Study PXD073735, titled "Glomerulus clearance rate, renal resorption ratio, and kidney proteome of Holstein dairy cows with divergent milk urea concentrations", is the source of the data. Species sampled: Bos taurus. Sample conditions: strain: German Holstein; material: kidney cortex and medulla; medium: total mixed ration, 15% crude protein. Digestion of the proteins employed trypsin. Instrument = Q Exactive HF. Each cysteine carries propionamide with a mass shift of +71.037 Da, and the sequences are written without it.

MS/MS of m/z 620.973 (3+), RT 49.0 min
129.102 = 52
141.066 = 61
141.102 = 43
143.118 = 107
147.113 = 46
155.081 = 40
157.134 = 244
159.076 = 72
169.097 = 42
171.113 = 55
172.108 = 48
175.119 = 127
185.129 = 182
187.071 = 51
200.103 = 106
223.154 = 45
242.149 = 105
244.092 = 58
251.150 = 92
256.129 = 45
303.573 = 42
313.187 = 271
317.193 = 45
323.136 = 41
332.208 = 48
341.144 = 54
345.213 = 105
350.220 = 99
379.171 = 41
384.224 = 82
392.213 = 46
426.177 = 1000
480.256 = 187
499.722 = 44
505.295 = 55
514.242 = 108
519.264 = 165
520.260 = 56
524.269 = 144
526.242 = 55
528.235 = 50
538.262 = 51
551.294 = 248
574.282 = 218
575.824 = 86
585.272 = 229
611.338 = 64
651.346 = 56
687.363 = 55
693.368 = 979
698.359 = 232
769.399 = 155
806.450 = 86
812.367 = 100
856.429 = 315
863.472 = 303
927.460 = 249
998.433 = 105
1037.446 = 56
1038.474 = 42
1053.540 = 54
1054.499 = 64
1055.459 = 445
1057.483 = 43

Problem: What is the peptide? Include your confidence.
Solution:
* HLVCSSGGN(deam)AGIAAAYAAR (95%)

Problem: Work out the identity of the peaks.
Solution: 175.119 -> y1, 317.193 -> y3, 480.256 -> y4, 551.294 -> y5, 693.368 -> y7, 806.450 -> y8, 863.472 -> y9, 251.150 -> b2, 350.220 -> b3, 524.269 -> b4, 812.367 -> b8, 998.433 -> b10, 499.722 -> b10++, 1055.459 -> b11, 528.235 -> b11++, 332.208 -> b3-H2O, 1037.446 -> b11-H2O, 223.154 -> a2, 242.149 -> internal-AGI, 244.092 -> internal-GN(deam)A, 313.187 -> internal-AGIA

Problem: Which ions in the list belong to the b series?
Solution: b2, b3, b4, b8, b10 and b11.